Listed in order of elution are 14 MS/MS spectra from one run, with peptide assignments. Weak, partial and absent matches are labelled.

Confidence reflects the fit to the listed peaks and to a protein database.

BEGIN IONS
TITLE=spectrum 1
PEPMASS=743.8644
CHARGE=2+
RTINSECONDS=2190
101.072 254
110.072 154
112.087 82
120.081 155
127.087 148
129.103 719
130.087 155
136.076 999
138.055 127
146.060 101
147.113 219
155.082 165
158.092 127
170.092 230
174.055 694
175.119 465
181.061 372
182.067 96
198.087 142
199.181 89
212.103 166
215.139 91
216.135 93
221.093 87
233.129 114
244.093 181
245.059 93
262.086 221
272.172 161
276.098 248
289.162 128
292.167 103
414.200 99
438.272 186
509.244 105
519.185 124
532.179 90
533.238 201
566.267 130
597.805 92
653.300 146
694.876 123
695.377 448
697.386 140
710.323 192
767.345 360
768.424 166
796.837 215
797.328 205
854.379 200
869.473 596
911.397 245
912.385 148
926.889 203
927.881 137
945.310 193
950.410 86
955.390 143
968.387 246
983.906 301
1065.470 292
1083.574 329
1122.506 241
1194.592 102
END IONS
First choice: GW(diox)QDVTATSAYKK
Estimated confidence: strong, 90%
Other possibilities: nothing close
Backbone bonds with an ion: 8 of 12; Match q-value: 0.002; Organism: Homo sapiens
Ion assignments: 147.113 = y1; 438.272 = y3; 697.386 = y6; 768.424 = y7; 869.473 = y8; 1083.574 = y10; 276.098 = b2; 519.185 = b4; 129.103 = y1-H2O; 130.087 = y1-NH3; 1194.592 = y11-NH3; 597.805 = y11-NH3^2; 101.072 = imm Q; 136.076 = imm Y

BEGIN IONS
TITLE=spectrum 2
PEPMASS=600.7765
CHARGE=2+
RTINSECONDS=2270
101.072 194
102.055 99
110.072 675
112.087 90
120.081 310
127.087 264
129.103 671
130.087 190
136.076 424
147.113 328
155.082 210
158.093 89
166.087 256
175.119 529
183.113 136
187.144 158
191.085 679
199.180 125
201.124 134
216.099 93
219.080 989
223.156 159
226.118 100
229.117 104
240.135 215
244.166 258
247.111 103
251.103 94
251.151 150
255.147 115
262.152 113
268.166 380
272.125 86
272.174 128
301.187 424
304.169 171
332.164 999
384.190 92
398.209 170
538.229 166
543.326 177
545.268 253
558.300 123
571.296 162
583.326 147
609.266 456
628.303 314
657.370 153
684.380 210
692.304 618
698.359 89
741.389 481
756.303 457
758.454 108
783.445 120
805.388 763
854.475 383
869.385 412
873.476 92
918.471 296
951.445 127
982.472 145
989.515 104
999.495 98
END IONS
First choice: M(ox)ALLM(diox)AEMSR
Estimated confidence: weak, 50%
Other possibilities: M(ox)ALLMAEM(diox)SR [weak, 40%]
The site of the modification is ambiguous.
Organism: Homo sapiens
Ion assignments under the best match: 175.119 = y1; 262.152 = y2; 756.303 = y6; 869.385 = y7; 982.472 = y8; 219.080 = b2; 332.164 = b3; 158.093 = y1-NH3; 155.082 = b2-CH4SO; 268.166 = b3-CH4SO; 191.085 = a2; 304.169 = a3; 102.055 = imm E; 112.087 = imm R-NH3

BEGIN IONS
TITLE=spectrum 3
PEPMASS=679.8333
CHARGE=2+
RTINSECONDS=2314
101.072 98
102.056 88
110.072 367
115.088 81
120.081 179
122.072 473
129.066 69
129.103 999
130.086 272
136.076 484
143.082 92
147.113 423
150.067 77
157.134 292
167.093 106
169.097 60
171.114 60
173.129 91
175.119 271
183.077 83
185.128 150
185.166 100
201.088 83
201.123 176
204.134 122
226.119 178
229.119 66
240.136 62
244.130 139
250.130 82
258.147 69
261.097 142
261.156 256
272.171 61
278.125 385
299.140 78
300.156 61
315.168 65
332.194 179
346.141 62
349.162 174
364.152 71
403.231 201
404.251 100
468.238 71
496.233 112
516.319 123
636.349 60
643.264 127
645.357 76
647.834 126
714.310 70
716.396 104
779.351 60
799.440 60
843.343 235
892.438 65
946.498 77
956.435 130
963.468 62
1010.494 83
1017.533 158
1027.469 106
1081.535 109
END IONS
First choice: (fo)-HQAFMAELAANK
Estimated confidence: moderate, 80%
Other possibilities: nothing close
Ion assignments: 147.113 = y1; 261.156 = y2; 332.194 = y3; 403.231 = y4; 516.319 = y5; 645.357 = y6; 716.396 = y7; 643.264 = b5; 714.310 = b6; 843.343 = b7; 956.435 = b8; 1027.469 = b9; 129.103 = y1-H2O; 130.086 = y1-NH3; 244.130 = y2-NH3; 315.168 = y3-NH3; 101.072 = imm Q; 102.056 = imm E; 110.072 = imm H; 120.081 = imm F

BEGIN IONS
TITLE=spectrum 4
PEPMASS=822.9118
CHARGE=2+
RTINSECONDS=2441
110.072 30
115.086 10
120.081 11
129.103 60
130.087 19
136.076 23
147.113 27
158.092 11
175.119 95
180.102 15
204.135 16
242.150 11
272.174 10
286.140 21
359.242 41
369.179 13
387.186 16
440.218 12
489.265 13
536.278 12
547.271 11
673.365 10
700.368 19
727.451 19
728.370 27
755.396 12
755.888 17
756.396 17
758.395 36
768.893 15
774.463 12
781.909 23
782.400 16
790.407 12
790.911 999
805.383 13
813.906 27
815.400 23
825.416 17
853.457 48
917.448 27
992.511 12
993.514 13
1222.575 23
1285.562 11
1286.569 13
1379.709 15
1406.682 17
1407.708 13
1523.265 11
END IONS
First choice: (fo)-SIGTANRPM(ox)GAGEALR
Estimated confidence: weak, 40%
Other possibilities: nothing close
Ion assignments: 175.119 = y1; 359.242 = y3; 673.365 = y7; 917.448 = y9; 286.140 = b3; 387.186 = b4; 728.370 = b7; 825.416 = b8; 1286.569 = b13; 158.092 = y1-NH3; 853.457 = y9-CH4SO; 756.396 = y15-H2O^2; 369.179 = b4-H2O; 440.218 = b5-H2O; 1222.575 = b13-CH4SO; 700.368 = a7; 790.911 = prec-CH4SO^2; 813.906 = prec-H2O^2

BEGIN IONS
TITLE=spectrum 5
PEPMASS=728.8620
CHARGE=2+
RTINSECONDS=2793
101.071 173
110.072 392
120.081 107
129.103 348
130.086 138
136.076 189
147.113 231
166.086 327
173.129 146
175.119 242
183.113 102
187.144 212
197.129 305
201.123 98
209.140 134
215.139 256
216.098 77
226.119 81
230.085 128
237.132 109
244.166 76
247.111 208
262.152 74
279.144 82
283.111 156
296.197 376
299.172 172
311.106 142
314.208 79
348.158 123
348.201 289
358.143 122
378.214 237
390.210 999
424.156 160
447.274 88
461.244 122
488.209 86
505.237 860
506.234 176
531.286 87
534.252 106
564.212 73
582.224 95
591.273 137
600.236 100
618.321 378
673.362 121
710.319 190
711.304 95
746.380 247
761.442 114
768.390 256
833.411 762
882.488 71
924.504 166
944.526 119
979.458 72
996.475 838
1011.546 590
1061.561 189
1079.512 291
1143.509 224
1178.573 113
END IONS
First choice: LTVM(ox)YSQIN(deam)GASR
Estimated confidence: very strong, 99%
Other possibilities: nothing close
Backbone bonds with an ion: 10 of 12; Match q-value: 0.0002; Organism: Homo sapiens
Ion assignments: 175.119 = y1; 262.152 = y2; 390.210 = y4; 505.237 = y5; 618.321 = y6; 746.380 = y7; 833.411 = y8; 996.475 = y9; 1143.509 = y10; 215.139 = b2; 314.208 = b3; 461.244 = b4; 488.209 = y5-NH3; 979.458 = y9-NH3; 1079.512 = y10-CH4SO; 197.129 = b2-H2O; 296.197 = b3-H2O; 187.144 = a2; 173.129 = int(TV-CO); 183.113 = int(TV-H2O); 201.123 = int(TV); 216.098 = int(SQ); 247.111 = int(VM(ox)); 283.111 = int(M(ox)Y-CO); 311.106 = int(M(ox)Y); 348.158 = int(TVM(ox)); 101.071 = imm Q; 136.076 = imm Y

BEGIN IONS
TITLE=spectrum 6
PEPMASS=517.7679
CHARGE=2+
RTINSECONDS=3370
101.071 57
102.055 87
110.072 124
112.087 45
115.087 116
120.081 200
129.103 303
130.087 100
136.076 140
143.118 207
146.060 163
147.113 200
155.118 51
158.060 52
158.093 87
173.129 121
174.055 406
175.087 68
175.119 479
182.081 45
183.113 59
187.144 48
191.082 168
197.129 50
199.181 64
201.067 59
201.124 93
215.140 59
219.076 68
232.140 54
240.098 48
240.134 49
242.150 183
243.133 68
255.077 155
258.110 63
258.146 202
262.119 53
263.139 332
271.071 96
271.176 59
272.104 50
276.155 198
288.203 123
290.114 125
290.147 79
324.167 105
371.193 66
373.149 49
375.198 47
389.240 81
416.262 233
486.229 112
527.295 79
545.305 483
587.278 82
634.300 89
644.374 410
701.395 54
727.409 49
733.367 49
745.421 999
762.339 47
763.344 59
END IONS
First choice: AW(diox)TVEQLR
Estimated confidence: strong, 90%
Other possibilities: nothing close
Backbone bonds with an ion: 6 of 7; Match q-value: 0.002; Organism: Homo sapiens
Ion assignments: 175.119 = y1; 288.203 = y2; 416.262 = y3; 545.305 = y4; 644.374 = y5; 745.421 = y6; 290.114 = b2; 158.093 = y1-NH3; 271.176 = y2-NH3; 527.295 = y4-H2O; 727.409 = y6-H2O; 272.104 = b2-H2O; 373.149 = b3-H2O; 262.119 = a2; 371.193 = int(EQL); 101.071 = imm Q; 102.055 = imm E; 112.087 = imm R-NH3

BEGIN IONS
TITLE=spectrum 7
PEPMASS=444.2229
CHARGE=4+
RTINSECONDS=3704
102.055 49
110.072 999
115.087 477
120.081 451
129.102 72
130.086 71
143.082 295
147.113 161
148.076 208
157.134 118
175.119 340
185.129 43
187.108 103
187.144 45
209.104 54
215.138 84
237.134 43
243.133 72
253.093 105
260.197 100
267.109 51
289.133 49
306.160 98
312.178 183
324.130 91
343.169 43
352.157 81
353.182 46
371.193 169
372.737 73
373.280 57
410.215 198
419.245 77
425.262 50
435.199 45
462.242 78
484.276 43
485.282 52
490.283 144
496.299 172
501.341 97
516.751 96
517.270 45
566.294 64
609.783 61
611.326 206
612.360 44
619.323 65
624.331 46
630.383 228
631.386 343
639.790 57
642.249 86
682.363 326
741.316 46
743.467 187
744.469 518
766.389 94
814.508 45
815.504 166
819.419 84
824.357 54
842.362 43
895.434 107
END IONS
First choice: (fo)-FDVHDVTLHADAIHR
Estimated confidence: moderate, 70%
Other possibilities: nothing close
Ion assignments: 175.119 = y1; 312.178 = y2; 425.262 = y3; 496.299 = y4; 611.326 = y5; 682.363 = y6; 819.419 = y7; 410.215 = y7^2; 624.331 = y11^2; 462.242 = y12^3; 642.249 = b5; 741.316 = b6; 842.362 = b7; 639.790 = b11^2; 824.357 = b7-H2O; 148.076 = a1; 157.134 = int(AI-CO); 185.129 = int(AI); 187.144 = int(TL-CO); 209.104 = int(HA); 215.138 = int(TL); 237.134 = int(VH); 253.093 = int(HD); 324.130 = int(HAD); 371.193 = int(ADAI); 110.072 = imm H; 120.081 = imm F

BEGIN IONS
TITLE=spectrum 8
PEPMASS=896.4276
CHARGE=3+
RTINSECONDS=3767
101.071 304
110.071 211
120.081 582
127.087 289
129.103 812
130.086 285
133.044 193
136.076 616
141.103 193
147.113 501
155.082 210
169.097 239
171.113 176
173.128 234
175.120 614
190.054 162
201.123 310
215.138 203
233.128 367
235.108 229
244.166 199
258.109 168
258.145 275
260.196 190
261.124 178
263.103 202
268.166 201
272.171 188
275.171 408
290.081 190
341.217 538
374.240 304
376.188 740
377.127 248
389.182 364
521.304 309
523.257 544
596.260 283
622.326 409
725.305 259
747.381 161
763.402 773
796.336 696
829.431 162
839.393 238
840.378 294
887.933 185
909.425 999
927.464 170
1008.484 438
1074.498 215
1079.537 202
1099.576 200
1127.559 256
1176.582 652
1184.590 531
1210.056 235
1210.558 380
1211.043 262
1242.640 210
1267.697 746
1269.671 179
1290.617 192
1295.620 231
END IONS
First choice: IGPPSSPSATDKEEN(deam)PAVLAENC(cam)FR
Estimated confidence: very weak, 35%
Other possibilities: IGPPSSPSATDKEENPAVLAENC(cam)FR via the M+1 peak [very weak, 15%]
Either deamidation, or the instrument picked a heavier isotope.
Ion assignments under the best match: 175.120 = y1; 596.260 = y4; 725.305 = y5; 796.336 = y6; 909.425 = y7; 1008.484 = y8; 1079.537 = y9; 1176.582 = y10; 839.393 = y14^2; 1210.558 = y22^2; 171.113 = b2; 268.166 = b3; 120.081 = imm F; 133.044 = imm C(cam)

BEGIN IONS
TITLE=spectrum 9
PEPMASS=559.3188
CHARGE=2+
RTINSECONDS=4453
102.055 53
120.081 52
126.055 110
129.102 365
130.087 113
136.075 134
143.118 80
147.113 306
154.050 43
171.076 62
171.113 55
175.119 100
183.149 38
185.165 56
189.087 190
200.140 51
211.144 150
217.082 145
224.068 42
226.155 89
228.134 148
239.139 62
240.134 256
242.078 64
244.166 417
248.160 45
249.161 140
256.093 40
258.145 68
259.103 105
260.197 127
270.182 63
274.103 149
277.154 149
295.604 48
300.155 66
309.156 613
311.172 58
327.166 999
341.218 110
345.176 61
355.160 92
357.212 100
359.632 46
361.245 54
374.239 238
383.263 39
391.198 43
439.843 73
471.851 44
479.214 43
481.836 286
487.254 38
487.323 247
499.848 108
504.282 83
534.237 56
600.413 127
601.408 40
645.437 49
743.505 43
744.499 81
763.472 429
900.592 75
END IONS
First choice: SD(-h2o)GIYIINLK
Estimated confidence: moderate, 75%
Other possibilities: S(-h2o)DGIYIINLK [very weak, 15%]
The site of the modification is ambiguous.
Ion assignments under the best match: 147.113 = y1; 260.197 = y2; 374.239 = y3; 487.323 = y4; 600.413 = y5; 763.472 = y6; 242.078 = b3; 355.160 = b4; 129.102 = y1-H2O; 130.087 = y1-NH3; 357.212 = y3-NH3; 224.068 = b3-H2O; 327.166 = a4; 341.218 = int(IIN); 504.282 = int(YIIN); 136.075 = imm Y

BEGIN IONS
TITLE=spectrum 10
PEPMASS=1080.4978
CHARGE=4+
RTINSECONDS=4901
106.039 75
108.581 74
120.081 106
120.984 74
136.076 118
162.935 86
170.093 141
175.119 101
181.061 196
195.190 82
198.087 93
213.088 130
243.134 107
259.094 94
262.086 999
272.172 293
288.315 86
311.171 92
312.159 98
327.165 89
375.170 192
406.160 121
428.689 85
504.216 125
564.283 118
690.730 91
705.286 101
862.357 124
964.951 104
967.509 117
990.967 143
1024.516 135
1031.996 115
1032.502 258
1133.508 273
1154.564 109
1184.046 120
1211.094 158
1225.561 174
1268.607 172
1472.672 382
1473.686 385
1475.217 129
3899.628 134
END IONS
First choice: NM(ox)IENSMFEEEPDVVDLAKEPC(cam)LHPLEPDEVEYEPR via the M+3 peak
Estimated confidence: strong, 90%
Other possibilities: nothing close
Backbone bonds with an ion: 12 of 35; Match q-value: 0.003; Organism: Homo sapiens
Ion assignments: 175.119 = y1; 272.172 = y2; 564.283 = y4; 1133.508 = y9; 1472.672 = y12; 1154.564 = y19^2; 1211.094 = y20^2; 1268.607 = y21^2; 262.086 = b2; 375.170 = b3; 504.216 = b4; 705.286 = b6; 198.087 = b2-CH4SO; 311.171 = b3-CH4SO; 213.088 = int(PD); 243.134 = int(IE); 259.094 = int(EE); 406.160 = int(FEE); 120.081 = imm F; 136.076 = imm Y; 1473.686 = y12+i

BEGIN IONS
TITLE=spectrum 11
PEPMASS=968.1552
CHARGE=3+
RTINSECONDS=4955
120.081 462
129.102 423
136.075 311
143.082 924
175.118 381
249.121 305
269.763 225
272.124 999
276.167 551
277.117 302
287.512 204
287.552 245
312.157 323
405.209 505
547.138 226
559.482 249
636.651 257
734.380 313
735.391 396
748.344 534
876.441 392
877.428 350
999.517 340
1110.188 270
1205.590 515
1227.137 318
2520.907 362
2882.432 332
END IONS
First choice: AAELEM(ox)ELNEHSLVIDTLKEVDETR via the M+2 peak
Estimated confidence: strong, 90%
Other possibilities: nothing close
Backbone bonds with an ion: 9 of 24; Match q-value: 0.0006; Organism: Homo sapiens
Ion assignments: 175.118 = y1; 276.167 = y2; 405.209 = y3; 748.344 = y6; 876.441 = y7; 1205.590 = y10; 999.517 = y17^2; 143.082 = b2; 272.124 = b3

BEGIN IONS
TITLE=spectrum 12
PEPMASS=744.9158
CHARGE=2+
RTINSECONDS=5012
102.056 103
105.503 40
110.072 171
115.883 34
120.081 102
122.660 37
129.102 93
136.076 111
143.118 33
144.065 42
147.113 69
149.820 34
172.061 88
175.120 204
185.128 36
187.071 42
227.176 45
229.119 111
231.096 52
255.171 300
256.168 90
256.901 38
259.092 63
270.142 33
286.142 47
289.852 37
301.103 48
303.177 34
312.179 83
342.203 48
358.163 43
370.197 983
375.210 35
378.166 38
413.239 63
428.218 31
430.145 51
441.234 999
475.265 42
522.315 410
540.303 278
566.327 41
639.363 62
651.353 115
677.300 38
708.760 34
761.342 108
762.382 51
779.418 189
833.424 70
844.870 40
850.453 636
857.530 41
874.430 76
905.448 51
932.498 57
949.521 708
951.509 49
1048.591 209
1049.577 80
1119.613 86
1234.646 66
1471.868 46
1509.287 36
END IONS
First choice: (fo)-ILDAVVAQEPLHR
Estimated confidence: strong, 90%
Other possibilities: nothing close
Backbone bonds with an ion: 10 of 12; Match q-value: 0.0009; Organism: Homo sapiens
Ion assignments: 175.120 = y1; 312.179 = y2; 522.315 = y4; 651.353 = y5; 779.418 = y6; 850.453 = y7; 949.521 = y8; 475.265 = y8^2; 1048.591 = y9; 1234.646 = y11; 255.171 = b2; 370.197 = b3; 441.234 = b4; 540.303 = b5; 762.382 = y6-NH3; 833.424 = y7-NH3; 932.498 = y8-NH3; 227.176 = a2; 342.203 = a3; 413.239 = a4; 187.071 = int(DA); 229.119 = int(LD); 286.142 = int(DAV); 102.056 = imm E; 110.072 = imm H

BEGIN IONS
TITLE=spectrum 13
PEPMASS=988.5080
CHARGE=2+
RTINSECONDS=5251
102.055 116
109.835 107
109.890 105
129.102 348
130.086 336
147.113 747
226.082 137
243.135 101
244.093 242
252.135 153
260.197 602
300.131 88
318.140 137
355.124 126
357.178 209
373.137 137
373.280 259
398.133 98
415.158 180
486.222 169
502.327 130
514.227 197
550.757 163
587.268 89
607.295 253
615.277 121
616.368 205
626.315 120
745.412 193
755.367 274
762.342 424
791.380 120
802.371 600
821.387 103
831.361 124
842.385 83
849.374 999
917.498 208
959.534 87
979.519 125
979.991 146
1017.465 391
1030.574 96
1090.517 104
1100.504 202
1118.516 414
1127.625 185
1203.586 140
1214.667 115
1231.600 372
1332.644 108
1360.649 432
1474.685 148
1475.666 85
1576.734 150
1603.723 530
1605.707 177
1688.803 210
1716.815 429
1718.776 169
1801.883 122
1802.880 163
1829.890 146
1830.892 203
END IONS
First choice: (fo)-DRDVTFSPATIENELIK
Estimated confidence: weak, 55%
Other possibilities: nothing close
Ion assignments: 147.113 = y1; 260.197 = y2; 373.280 = y3; 502.327 = y4; 616.368 = y5; 745.412 = y6; 959.534 = y8; 1030.574 = y9; 1127.625 = y10; 1214.667 = y11; 300.131 = b2; 415.158 = b3; 514.227 = b4; 615.277 = b5; 762.342 = b6; 849.374 = b7; 1017.465 = b9; 1118.516 = b10; 1231.600 = b11; 1360.649 = b12; 1474.685 = b13; 1603.723 = b14; 802.371 = b14^2; 1716.815 = b15; 1829.890 = b16; 129.102 = y1-H2O; 130.086 = y1-NH3; 398.133 = b3-NH3; 831.361 = b7-H2O; 1100.504 = b10-H2O; 550.757 = b10-H2O^2; 607.295 = b11-H2O^2; 1090.517 = a10; 1332.644 = a12; 979.991 = prec-NH3^2; 226.082 = int(EN-H2O); 243.135 = int(IE); 244.093 = int(EN); 355.124 = int(ENE-H2O); 357.178 = int(IEN); 373.137 = int(ENE); 486.222 = int(IENE); 626.315 = int(PATIEN); 102.055 = imm E; 1830.892 = b16+i

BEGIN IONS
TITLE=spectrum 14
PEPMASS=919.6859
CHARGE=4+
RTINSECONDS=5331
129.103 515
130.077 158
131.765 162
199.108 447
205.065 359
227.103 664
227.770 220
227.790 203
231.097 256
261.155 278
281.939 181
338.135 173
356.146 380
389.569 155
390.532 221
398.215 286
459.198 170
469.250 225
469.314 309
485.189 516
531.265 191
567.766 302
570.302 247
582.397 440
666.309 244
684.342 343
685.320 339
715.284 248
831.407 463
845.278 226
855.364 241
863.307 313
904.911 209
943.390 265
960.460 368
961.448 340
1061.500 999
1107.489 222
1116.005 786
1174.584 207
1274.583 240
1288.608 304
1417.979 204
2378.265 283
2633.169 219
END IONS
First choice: M(ox)GGEDDELKGLLGLPEEETELDNLTEFNTAHNK via the M+1 peak
Estimated confidence: strong, 90%
Other possibilities: nothing close
Backbone bonds with an ion: 15 of 32; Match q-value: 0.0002; Organism: Homo sapiens
Ion assignments: 261.155 = y2; 398.215 = y3; 469.250 = y4; 570.302 = y5; 684.342 = y6; 831.407 = y7; 960.460 = y8; 1061.500 = y9; 1174.584 = y10; 1288.608 = y11; 1116.005 = y19^2; 205.065 = b2; 863.307 = b8; 1274.583 = b12; 666.309 = b13^2; 129.103 = y1-H2O; 1107.489 = y19-NH3^2; 199.108 = int(PE-CO); 227.103 = int(PE); 231.097 = int(ET); 338.135 = int(PEE-H2O); 356.146 = int(PEE); 485.189 = int(PEEE)

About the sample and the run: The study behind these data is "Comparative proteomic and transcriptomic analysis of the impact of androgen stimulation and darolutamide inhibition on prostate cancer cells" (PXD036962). organism=Homo sapiens. Sample conditions: strain: VCaP; material: prostate cancer cell line. Proteins were cut into peptides with trypsin. Which instrument and fragmentation? Q Exactive Plus and HCD.